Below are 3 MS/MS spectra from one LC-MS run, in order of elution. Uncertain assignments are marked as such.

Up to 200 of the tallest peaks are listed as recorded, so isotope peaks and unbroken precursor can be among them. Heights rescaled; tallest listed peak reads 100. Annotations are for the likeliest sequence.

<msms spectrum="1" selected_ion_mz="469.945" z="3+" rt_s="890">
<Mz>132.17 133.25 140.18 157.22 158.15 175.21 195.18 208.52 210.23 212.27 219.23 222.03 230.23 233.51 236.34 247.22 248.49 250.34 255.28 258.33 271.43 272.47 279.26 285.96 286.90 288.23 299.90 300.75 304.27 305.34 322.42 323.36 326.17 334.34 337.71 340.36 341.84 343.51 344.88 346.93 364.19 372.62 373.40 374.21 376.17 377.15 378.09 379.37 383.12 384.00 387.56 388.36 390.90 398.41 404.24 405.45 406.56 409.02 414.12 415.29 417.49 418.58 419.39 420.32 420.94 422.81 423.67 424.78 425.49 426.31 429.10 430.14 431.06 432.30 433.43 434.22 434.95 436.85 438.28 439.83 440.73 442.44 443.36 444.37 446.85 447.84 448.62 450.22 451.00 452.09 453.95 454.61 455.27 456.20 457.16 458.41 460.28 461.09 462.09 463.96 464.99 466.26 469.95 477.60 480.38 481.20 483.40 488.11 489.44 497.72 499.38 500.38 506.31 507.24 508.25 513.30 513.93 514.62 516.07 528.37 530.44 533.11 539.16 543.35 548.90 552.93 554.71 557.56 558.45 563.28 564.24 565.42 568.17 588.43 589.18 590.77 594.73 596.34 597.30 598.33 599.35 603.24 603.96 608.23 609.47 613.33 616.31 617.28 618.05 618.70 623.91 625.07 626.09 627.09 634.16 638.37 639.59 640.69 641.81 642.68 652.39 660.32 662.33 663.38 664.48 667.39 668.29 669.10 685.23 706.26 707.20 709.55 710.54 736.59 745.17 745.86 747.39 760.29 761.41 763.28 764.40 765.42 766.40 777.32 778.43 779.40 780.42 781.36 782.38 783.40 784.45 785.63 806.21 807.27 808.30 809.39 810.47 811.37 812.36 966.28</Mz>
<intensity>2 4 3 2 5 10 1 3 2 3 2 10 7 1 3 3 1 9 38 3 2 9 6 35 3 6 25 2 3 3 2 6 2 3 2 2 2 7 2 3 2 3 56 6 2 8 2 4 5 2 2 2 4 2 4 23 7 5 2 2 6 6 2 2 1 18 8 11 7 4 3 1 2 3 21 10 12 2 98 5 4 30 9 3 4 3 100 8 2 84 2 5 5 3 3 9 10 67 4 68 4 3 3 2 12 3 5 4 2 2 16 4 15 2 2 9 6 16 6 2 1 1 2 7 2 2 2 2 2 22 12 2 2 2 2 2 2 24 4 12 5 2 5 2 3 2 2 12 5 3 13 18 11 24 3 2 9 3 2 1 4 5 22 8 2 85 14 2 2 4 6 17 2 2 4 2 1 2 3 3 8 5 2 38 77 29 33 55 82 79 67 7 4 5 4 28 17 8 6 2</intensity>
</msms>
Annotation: no assignments
Peptide matches: unknown

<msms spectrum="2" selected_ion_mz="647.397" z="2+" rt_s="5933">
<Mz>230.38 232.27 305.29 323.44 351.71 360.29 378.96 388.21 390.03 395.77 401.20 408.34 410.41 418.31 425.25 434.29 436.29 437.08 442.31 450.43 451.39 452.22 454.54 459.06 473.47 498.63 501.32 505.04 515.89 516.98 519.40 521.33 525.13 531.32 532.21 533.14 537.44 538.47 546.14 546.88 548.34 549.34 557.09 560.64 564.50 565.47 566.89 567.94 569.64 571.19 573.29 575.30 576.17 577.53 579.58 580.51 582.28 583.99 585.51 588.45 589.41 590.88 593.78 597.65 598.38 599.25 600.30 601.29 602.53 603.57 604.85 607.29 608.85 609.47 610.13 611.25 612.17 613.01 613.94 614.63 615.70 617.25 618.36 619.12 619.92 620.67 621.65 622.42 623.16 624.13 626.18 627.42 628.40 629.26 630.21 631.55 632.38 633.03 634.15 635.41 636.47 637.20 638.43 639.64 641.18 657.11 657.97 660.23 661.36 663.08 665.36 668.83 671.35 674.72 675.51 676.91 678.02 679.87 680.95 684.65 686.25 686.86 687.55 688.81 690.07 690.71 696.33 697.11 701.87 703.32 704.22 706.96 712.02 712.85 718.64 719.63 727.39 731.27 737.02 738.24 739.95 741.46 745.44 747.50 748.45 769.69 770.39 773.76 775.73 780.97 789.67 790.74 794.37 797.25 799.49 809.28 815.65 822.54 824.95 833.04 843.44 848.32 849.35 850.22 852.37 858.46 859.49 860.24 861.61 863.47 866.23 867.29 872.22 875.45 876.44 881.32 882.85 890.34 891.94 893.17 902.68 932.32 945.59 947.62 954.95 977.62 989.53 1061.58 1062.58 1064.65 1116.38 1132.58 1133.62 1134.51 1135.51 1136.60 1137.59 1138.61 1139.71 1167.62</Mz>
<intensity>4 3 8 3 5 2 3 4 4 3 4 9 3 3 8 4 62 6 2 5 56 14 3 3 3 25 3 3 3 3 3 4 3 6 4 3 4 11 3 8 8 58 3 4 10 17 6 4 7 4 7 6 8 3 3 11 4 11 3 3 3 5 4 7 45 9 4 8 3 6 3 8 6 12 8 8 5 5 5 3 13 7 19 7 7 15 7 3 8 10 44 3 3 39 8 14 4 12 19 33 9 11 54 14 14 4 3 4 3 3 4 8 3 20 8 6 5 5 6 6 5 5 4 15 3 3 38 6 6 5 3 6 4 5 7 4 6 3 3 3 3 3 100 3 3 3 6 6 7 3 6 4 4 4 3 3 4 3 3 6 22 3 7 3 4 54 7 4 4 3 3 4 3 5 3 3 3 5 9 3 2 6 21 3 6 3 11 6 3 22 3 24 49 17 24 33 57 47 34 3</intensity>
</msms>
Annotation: no assignments
Peptide matches: unknown

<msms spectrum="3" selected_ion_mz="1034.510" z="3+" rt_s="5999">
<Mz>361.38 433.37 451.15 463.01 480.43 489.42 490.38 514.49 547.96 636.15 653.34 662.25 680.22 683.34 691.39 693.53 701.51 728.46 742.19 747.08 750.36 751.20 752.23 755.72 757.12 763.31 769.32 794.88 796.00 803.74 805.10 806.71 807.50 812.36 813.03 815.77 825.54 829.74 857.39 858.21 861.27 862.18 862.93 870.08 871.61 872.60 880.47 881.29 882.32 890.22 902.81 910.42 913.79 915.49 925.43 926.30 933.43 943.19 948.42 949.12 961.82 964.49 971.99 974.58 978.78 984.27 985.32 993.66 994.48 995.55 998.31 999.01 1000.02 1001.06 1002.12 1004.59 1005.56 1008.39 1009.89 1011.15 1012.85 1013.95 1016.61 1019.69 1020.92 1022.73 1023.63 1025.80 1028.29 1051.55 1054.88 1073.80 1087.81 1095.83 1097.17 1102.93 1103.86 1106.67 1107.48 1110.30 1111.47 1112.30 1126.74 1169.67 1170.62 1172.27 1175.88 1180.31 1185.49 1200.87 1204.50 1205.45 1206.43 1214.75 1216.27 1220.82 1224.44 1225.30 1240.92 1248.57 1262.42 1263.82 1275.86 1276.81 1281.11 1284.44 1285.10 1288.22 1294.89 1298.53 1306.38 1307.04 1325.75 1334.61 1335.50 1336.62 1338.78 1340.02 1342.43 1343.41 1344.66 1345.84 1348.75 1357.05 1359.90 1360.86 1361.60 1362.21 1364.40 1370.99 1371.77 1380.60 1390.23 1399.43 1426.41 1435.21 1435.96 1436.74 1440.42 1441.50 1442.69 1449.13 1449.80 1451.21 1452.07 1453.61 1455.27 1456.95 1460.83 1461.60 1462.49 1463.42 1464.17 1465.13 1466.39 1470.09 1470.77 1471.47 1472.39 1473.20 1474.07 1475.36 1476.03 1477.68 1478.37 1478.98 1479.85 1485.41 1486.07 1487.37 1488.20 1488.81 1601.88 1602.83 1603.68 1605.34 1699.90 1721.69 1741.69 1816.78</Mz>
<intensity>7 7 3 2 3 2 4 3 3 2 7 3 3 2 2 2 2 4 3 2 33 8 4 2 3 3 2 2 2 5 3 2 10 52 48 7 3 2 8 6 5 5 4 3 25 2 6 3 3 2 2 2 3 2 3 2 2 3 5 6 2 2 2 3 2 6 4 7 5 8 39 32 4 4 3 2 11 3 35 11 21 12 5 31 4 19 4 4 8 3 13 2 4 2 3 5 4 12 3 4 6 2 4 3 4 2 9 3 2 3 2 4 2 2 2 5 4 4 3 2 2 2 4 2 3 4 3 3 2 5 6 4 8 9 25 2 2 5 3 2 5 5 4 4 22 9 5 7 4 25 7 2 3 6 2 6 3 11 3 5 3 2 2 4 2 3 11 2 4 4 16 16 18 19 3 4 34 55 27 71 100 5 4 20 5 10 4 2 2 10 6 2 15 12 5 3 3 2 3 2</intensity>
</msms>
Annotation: no assignments
Peptide matches: unknown

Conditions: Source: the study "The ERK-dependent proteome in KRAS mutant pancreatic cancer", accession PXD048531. The sample is from Homo sapiens. Urea lysis, reduction/alkylation, LysC/trypsin digestion, TMTpro 16-plex labelling, high-pH RP fractionation (24 proteome fractions; Fe-NTA then TiO2 phosphoenrichment), nanoLC C18 120 min on Orbitrap Fusion Lumos, SPS-MS3 for proteome, HCD MS2 for phosphoproteome. Conditions of this sample: material: cultured cells; health: pancreatic ductal adenocarcinoma (KRAS mutant); extract: total peptides (global proteome); multiplexed conditions: SCH772984 1 uM vs vehicle (DMSO), 1 h and 24 h; fraction: 16. Digestion: trypsin. Acquired on Orbitrap Fusion Lumos with CID. Fragment tolerance: 0.5 m/z.